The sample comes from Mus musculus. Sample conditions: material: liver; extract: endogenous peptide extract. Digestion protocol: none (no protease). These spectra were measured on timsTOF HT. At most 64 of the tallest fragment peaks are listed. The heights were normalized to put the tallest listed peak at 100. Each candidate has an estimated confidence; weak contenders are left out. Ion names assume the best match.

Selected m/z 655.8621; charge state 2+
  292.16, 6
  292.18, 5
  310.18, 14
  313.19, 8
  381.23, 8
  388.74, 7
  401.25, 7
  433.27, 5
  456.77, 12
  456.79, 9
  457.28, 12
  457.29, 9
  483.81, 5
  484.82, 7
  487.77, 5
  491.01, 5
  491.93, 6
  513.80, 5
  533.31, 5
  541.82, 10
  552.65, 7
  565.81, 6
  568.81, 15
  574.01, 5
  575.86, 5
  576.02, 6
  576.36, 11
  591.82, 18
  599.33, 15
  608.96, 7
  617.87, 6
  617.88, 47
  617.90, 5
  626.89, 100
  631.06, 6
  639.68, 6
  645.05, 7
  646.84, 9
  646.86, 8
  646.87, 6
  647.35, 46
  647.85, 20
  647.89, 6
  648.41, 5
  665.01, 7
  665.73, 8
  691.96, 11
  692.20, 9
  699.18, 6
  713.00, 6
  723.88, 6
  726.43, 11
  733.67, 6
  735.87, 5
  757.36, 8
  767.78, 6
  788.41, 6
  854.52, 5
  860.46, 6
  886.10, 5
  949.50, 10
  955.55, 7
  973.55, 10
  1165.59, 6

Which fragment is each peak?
{"y2": 310.18, "y5": 726.43, "y6": 854.52, "y8++": 541.82, "y9++": 599.33, "y2-H2O": 292.16, "y8-NH3++": 533.31, "parent-H2O++": 646.86, "parent-NH3++": 647.35}

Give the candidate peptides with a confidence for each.
[Acetyl]-ADDLKRFLYK
How sure: confident, 99%
Competing matches: n/a

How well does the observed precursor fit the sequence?
Referenced to the computed m/z of 655.8588, the error is +5.0 ppm.

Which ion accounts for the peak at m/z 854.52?
The peak at m/z 854.52 is assigned to y6, which represents the last 6 residues (KRFLYK), charge 1+.

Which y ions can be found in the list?
y2, y5, y6, y8 and y9.